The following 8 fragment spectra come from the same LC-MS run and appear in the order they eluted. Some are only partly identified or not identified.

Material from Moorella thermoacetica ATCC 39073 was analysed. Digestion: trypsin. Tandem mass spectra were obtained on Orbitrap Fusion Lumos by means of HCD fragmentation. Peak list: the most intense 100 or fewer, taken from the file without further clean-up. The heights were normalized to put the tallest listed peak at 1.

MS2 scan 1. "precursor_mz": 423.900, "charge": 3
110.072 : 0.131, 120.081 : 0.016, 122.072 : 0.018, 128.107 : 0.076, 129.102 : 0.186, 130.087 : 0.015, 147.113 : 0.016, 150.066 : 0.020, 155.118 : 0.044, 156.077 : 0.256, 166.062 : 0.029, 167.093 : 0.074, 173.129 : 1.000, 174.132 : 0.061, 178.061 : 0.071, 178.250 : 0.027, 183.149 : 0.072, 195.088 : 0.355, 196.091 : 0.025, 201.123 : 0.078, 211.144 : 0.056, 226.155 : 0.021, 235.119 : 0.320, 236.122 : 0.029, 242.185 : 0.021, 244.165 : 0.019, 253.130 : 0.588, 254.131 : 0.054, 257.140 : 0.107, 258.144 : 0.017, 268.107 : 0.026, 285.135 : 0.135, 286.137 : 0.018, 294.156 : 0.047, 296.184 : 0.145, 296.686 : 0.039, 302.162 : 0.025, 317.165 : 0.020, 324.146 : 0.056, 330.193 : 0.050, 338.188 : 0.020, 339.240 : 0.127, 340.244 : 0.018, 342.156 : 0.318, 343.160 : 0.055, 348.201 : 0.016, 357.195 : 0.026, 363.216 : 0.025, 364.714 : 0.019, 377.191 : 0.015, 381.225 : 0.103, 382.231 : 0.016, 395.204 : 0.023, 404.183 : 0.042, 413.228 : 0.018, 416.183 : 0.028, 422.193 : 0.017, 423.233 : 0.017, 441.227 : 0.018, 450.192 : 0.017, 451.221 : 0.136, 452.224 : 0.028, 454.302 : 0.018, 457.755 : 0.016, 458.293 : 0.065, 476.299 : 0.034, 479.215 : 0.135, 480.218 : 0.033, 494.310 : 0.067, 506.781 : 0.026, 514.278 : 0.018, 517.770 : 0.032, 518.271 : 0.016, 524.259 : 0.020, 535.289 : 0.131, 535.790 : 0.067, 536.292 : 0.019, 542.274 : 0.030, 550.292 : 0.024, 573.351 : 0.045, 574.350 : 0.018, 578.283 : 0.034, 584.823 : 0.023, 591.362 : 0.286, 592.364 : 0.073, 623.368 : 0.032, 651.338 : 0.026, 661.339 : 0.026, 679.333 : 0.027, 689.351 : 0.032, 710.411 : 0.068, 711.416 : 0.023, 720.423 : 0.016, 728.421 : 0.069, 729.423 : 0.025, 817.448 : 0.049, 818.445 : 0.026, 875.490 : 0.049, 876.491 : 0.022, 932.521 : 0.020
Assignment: TVGHFHPLKPH
Probability: 0.99
Explained peaks: 110.072 imm H; 120.081 imm F; 156.077 y1; 167.093 int. GH-CO; 173.129 a2; 174.132 a2 M+1; 183.149 int. PL-CO; 195.088 int. GH; 196.091 int. GH M+1; 201.123 b2; 211.144 int. PL; 226.155 int. KP; 235.119 y2-H2O; 236.122 y2-H2O M+1; 242.185 int. LK; 253.130 y2; 254.131 y2 M+1; 257.140 int. HF-CO; 258.144 int. HF-CO M+1; 285.135 int. HF; 286.137 int. HF M+1; 294.156 int. VGH; 296.184 y5²⁺; 296.686 y5²⁺ M+1; 338.188 y8³⁺; 339.240 int. PLK; 340.244 int. PLK M+1; 342.156 int. GHF; 343.160 int. GHF M+1; 348.201 int. HPL; 357.195 y9³⁺; 363.216 y3-H2O; 364.714 y6²⁺; 377.191 b4-H2O; 381.225 y3; 382.231 y3 M+1; 395.204 b4; 422.193 int. HFH; 441.227 int. VGHF; 476.299 y4-H2O; 479.215 int. GHFH; 480.218 int. GHFH M+1; 494.310 y4; 506.781 y8²⁺; 514.278 a5; 524.259 b5-H2O; 535.289 y9²⁺; 535.790 y9²⁺ M+1; 536.292 y9²⁺ M+2; 542.274 b5; 584.823 y10²⁺; 591.362 y5; 592.364 y5 M+1; 651.338 a6; 679.333 b6; 728.421 y6; 729.423 y6 M+1; 875.490 y7; 876.491 y7 M+1

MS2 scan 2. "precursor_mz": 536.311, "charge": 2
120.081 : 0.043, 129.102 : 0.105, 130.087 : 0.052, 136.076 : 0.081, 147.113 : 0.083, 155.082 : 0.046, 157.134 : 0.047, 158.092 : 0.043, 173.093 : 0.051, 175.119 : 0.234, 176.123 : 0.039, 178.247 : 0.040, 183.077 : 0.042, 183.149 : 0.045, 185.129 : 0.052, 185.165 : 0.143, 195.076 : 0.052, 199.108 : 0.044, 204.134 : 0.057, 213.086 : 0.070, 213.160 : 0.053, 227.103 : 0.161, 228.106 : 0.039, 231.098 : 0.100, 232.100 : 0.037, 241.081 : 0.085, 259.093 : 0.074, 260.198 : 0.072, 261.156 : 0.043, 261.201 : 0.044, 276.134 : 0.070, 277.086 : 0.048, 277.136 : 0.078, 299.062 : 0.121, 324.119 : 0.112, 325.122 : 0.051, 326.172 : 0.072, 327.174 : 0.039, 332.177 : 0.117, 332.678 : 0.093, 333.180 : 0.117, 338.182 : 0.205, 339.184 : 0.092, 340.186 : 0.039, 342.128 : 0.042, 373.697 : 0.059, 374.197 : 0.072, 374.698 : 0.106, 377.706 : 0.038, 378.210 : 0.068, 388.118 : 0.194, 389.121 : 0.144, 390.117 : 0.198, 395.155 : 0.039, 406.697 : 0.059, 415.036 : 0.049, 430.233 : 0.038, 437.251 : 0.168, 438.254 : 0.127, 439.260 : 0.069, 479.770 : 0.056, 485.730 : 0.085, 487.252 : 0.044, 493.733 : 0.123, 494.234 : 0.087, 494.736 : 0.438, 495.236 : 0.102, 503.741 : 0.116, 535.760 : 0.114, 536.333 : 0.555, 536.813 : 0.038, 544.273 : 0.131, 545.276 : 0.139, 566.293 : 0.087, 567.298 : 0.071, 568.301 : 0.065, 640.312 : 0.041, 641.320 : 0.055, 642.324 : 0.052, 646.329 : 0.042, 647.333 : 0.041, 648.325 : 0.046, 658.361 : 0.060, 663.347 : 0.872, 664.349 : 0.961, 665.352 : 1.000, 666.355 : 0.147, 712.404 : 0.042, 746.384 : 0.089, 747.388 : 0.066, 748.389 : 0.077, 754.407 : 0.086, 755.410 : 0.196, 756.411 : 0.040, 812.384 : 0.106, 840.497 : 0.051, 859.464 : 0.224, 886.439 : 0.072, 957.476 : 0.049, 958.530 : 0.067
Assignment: IVLDRDGVGK
Probability: 0.85
Explained peaks: 129.102 y1-H2O; 130.087 y1-NH3; 147.113 y1; 185.165 a2; 204.134 y2; 213.160 b2; 373.697 y7²⁺; 430.233 y8²⁺; 479.770 y9²⁺; 712.404 b6; 746.384 y7; 747.388 y7 M+1; 859.464 y8; 958.530 y9

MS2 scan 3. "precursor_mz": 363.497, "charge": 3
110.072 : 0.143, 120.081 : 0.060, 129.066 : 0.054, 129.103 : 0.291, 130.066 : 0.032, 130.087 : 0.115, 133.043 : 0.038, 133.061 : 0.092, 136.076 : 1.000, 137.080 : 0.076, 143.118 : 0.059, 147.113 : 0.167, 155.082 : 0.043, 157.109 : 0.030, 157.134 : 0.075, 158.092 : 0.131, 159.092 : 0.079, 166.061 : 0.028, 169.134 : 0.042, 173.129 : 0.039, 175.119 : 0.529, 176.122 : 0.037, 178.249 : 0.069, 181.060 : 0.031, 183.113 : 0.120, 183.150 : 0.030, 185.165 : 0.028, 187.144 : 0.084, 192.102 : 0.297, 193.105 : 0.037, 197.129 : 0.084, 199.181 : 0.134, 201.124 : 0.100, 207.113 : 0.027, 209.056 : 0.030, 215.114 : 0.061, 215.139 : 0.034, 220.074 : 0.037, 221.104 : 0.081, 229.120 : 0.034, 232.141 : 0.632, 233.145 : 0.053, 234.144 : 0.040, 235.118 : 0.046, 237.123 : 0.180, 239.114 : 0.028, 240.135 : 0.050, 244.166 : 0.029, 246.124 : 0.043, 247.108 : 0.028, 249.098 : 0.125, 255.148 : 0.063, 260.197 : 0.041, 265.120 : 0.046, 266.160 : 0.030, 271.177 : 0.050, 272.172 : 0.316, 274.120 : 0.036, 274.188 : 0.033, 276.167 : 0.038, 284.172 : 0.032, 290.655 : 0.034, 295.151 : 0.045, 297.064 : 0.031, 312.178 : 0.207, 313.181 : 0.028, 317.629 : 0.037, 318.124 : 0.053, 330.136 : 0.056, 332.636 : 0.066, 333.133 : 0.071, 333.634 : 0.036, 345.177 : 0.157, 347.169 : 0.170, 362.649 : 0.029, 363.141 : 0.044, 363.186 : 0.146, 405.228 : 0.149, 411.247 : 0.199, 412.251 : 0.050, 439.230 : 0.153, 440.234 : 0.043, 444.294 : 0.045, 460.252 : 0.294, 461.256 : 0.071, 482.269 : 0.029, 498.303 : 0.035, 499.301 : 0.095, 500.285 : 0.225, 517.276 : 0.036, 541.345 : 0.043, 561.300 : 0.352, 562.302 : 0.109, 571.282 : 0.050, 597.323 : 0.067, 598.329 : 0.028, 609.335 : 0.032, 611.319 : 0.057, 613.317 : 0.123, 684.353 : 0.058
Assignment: DQC(+57.02)SWVHR with an M+1 precursor
Probability: 0.98
Explained peaks: 110.072 imm H; 133.043 imm C(cam); 157.109 y1-H2O; 158.092 y1-NH3; 159.092 imm W; 175.119 y1; 176.122 y1 M+1; 290.655 y4-NH3²⁺; 295.151 y2-NH3; 312.178 y2; 313.181 y2 M+1; 411.247 y3; 412.251 y3 M+1; 597.323 y4; 598.329 y4 M+1; 684.353 y5

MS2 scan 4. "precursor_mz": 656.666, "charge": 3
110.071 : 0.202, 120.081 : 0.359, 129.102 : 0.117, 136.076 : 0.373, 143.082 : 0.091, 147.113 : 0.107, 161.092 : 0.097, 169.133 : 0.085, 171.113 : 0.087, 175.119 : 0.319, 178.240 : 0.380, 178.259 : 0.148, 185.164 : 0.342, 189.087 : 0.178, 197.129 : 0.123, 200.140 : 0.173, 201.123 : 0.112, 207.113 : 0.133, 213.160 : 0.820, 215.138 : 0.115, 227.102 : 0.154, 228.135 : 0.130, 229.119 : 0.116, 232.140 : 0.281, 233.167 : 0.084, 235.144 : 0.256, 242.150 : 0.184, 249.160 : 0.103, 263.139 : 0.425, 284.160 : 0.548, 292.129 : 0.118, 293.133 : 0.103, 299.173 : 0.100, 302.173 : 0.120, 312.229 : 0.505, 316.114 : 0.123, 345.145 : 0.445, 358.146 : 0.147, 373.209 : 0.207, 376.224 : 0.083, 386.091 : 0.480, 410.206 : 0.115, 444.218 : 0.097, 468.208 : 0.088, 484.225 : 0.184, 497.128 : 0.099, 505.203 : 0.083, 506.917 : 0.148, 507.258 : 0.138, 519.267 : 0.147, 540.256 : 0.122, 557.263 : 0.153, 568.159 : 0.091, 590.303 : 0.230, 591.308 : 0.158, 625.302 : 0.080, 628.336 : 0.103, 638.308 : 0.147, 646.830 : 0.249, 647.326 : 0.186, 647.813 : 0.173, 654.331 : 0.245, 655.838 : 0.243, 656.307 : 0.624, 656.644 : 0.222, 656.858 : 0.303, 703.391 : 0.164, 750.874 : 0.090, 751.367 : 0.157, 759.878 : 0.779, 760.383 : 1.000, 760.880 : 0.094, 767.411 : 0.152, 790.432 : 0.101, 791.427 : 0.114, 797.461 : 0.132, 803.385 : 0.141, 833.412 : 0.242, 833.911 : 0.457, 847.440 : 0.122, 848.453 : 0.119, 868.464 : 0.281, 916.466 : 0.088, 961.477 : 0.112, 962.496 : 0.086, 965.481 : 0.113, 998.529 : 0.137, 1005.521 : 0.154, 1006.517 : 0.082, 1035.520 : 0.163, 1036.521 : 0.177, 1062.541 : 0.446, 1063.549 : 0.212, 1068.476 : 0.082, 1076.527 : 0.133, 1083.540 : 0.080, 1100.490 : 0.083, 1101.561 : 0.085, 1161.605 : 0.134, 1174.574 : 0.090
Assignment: STIFPEMVGHTIAVHDGR with an M+1 precursor
Probability: 0.99
Explained peaks: 110.071 imm H; 120.081 imm F; 161.092 a2; 175.119 y1; 189.087 b2; 232.140 y2; 284.160 b3-H2O; 302.173 b3; 484.225 y4; 638.308 y12-NH3²⁺; 646.830 y12²⁺; 654.331 y6; 750.874 y14-H2O²⁺; 751.367 y14-NH3²⁺; 759.878 y14²⁺; 760.383 y14²⁺ M+1; 760.880 y14²⁺ M+2; 767.411 y7; 833.412 y15²⁺; 833.911 y15²⁺ M+1; 868.464 y8; 1005.521 y9; 1006.517 y9 M+1; 1062.541 y10; 1063.549 y10 M+1; 1161.605 y11

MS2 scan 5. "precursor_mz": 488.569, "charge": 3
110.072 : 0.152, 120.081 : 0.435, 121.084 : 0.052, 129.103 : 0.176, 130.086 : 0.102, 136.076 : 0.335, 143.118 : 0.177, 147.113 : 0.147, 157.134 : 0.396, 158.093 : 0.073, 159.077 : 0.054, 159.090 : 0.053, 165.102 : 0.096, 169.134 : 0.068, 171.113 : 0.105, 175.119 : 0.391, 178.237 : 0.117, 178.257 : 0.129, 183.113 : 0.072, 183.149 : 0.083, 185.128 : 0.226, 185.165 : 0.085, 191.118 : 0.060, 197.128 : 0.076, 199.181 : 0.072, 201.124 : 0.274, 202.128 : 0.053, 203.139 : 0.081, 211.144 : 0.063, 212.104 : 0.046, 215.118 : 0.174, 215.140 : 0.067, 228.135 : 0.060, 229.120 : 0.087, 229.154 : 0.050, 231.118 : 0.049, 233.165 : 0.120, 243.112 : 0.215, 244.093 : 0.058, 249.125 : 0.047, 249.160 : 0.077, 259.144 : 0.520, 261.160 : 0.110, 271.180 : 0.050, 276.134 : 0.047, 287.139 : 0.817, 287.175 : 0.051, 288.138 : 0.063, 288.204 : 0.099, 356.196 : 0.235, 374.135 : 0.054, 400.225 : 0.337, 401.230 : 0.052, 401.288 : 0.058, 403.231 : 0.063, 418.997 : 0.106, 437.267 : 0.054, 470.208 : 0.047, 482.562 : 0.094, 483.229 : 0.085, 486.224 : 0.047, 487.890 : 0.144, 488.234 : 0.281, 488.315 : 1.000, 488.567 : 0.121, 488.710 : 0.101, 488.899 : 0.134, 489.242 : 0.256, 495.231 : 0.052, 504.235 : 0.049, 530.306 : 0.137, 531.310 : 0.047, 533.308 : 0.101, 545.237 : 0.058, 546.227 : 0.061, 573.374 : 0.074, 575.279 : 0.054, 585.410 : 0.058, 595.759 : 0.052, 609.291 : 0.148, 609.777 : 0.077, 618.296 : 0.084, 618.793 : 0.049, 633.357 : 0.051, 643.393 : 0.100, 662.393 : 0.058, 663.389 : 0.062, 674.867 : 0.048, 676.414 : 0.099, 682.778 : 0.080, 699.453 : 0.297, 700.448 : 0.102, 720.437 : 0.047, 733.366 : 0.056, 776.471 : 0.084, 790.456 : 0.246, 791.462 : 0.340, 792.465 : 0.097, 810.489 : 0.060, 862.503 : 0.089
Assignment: DLLDHDAMGLVVK with a calcium ion in place of two protons (+37.947 Da) (unlocalised)
Probability: 0.25
Explained peaks: 110.072 imm H; 129.103 y1-H2O; 130.086 y1-NH3; 147.113 y1; 201.124 a2; 202.128 a2 M+1; 229.120 b2; 229.154 y2-NH3; 374.135 b6²⁺; 482.562 parent-H2O³⁺; 488.567 parent³⁺; 488.899 parent³⁺ M+1; 495.231 y9-H2O²⁺; 504.235 y9²⁺; 609.291 y11-H2O²⁺; 609.777 y11-NH3²⁺; 618.296 y11²⁺; 618.793 y11²⁺ M+1

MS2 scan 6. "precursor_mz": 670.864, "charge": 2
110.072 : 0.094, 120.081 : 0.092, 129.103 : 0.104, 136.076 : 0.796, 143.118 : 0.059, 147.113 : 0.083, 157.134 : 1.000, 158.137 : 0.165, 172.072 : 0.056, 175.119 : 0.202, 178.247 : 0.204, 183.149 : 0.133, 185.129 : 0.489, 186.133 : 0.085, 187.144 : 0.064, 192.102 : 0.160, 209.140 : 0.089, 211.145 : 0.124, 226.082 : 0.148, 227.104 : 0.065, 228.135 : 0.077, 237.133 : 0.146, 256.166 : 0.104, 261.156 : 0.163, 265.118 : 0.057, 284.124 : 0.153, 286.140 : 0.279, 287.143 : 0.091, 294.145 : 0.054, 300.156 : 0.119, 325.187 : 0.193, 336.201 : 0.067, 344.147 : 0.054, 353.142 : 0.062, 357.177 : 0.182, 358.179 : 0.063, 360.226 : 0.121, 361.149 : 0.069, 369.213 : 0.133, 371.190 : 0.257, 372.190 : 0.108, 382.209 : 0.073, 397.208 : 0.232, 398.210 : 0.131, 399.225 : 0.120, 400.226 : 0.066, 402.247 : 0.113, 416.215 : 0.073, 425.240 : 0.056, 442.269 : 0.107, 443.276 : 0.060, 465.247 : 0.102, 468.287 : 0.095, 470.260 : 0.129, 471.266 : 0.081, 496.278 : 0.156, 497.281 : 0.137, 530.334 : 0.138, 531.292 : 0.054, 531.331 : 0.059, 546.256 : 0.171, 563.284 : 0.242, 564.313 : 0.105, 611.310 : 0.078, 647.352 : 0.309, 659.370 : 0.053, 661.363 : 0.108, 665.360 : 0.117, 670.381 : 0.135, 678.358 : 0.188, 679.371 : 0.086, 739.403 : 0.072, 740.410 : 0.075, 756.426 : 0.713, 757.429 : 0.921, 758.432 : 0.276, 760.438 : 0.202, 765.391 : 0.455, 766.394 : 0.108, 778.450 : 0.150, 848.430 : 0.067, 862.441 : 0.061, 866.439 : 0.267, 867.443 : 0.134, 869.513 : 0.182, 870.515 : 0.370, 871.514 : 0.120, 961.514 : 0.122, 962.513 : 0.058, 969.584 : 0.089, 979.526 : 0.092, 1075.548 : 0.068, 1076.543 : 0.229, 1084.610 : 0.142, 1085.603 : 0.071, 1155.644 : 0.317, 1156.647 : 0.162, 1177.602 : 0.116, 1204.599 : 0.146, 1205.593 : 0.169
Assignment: HVVEVTIPLNGY
Probability: 0.99
Explained peaks: 110.072 imm H; 136.076 imm Y; 209.140 a2; 237.133 b2; 336.201 b3; 353.142 y3; 465.247 b4; 546.256 y5-NH3; 563.284 y5; 564.313 b5; 647.352 b6-H2O; 665.360 b6; 760.438 b7-H2O; 778.450 b7; 1084.610 b10-H2O

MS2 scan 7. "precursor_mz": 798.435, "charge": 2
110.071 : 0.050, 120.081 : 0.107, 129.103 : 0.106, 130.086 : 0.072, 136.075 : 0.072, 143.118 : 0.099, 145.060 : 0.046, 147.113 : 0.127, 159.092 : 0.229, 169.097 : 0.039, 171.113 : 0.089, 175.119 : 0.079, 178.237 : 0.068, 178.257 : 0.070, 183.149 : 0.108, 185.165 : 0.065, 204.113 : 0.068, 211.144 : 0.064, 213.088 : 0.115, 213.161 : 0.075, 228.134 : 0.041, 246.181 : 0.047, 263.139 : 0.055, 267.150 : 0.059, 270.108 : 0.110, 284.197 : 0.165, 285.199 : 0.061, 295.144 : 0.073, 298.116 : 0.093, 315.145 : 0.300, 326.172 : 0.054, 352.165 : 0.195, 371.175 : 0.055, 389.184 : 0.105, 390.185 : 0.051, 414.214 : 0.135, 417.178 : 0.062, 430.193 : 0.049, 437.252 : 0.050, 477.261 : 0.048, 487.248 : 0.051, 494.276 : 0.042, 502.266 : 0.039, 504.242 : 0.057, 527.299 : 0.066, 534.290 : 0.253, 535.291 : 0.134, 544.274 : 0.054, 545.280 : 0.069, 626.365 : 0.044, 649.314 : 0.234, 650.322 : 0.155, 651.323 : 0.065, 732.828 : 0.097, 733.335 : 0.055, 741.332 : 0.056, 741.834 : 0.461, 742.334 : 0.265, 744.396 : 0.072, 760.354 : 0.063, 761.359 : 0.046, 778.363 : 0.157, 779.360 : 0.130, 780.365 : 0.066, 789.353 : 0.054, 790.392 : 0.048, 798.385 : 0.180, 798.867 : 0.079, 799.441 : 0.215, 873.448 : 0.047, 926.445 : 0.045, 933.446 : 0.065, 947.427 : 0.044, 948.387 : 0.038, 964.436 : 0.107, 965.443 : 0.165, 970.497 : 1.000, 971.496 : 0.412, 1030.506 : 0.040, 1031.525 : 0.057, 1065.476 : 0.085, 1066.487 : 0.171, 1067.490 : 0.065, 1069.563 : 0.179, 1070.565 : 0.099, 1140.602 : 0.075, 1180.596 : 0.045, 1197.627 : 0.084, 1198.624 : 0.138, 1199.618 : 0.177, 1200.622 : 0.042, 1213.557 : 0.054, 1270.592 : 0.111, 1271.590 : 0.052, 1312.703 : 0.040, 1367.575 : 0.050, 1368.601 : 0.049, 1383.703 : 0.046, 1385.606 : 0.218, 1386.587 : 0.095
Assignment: IVWQVPEAEVAAAGR
Probability: 0.99
Explained peaks: 159.092 imm W; 175.119 y1; 185.165 a2; 213.161 b2; 326.172 int. VPE; 414.214 int. VWQ; 527.299 b4; 626.365 b5; 744.396 y8; 873.448 y9; 970.497 y10; 971.496 y10 M+1; 1069.563 y11; 1070.565 y11 M+1; 1180.596 y12-NH3; 1197.627 y12; 1383.703 y13

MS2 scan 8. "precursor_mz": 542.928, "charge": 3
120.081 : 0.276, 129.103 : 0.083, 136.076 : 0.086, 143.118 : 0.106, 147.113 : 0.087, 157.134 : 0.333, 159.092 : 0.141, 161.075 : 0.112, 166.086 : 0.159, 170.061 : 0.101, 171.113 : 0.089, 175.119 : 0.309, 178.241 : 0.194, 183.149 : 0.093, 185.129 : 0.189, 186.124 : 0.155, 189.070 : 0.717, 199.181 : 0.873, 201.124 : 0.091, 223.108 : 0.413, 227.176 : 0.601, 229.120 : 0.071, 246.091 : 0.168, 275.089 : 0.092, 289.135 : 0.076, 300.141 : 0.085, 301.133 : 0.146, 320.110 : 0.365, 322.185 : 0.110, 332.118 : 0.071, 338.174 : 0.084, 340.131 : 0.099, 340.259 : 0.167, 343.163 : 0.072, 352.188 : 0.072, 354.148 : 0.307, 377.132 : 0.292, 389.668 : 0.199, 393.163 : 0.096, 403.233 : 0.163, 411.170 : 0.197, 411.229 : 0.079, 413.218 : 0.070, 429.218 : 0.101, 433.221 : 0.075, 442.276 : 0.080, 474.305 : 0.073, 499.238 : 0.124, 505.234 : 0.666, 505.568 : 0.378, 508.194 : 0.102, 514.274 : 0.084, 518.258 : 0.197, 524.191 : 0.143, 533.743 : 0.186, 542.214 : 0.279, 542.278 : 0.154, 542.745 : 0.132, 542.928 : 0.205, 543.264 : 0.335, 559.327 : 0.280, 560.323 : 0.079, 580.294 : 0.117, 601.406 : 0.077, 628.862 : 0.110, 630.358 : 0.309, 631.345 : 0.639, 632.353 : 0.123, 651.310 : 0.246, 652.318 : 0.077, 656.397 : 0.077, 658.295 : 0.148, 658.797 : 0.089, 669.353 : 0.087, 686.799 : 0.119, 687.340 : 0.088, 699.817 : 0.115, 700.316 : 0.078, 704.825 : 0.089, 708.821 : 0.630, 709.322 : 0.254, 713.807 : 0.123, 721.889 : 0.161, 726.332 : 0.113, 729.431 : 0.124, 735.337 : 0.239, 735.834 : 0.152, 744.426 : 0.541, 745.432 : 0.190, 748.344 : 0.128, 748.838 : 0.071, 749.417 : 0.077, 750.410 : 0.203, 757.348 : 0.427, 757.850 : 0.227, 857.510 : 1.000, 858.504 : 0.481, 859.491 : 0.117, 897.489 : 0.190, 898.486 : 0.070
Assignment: LPTGEIEVVAEEFR + a calcium ion in place of two protons (+37.947 Da) (site open)
Probability: 0.90
Explained peaks: 120.081 imm F; 175.119 y1; 183.149 a2; 322.185 y2; 433.221 y3-H2O; 505.234 y13³⁺; 505.568 y13³⁺ M+1; 542.928 parent³⁺; 543.264 parent³⁺ M+1; 651.310 y5; 652.318 y5 M+1; 658.295 y11²⁺; 658.797 y11²⁺ M+1; 699.817 y12-H2O²⁺; 700.316 y12-H2O²⁺ M+1; 708.821 y12²⁺; 709.322 y12²⁺ M+1; 748.344 y13-H2O²⁺; 757.348 y13²⁺; 757.850 y13²⁺ M+1